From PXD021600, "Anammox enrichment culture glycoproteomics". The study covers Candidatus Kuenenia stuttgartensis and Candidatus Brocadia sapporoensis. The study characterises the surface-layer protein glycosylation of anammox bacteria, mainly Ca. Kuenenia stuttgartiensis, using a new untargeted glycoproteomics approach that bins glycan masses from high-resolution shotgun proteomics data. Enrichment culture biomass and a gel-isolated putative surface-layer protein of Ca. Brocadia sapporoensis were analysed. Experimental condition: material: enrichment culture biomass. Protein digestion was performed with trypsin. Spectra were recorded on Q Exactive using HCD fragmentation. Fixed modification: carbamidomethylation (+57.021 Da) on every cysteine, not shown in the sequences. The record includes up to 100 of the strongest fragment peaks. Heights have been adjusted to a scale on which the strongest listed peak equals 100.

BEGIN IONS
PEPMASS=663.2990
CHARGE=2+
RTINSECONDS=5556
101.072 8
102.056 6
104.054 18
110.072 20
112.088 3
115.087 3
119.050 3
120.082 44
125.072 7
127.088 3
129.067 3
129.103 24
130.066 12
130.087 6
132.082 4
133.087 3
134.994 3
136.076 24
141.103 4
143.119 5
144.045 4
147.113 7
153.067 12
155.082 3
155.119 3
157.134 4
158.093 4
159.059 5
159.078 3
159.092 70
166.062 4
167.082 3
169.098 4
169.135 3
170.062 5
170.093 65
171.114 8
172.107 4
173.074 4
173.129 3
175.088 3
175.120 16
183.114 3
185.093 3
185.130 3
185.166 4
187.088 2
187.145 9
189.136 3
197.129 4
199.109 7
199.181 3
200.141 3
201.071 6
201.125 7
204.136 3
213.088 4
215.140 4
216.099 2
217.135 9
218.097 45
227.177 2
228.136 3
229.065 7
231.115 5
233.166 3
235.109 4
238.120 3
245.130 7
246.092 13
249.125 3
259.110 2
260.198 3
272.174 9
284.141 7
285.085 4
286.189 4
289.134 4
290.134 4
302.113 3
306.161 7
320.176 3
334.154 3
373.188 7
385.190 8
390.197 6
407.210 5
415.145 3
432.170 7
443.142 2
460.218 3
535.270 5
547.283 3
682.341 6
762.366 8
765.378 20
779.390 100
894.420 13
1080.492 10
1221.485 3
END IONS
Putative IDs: unidentified
Measured neutral mass: 1324.583 Da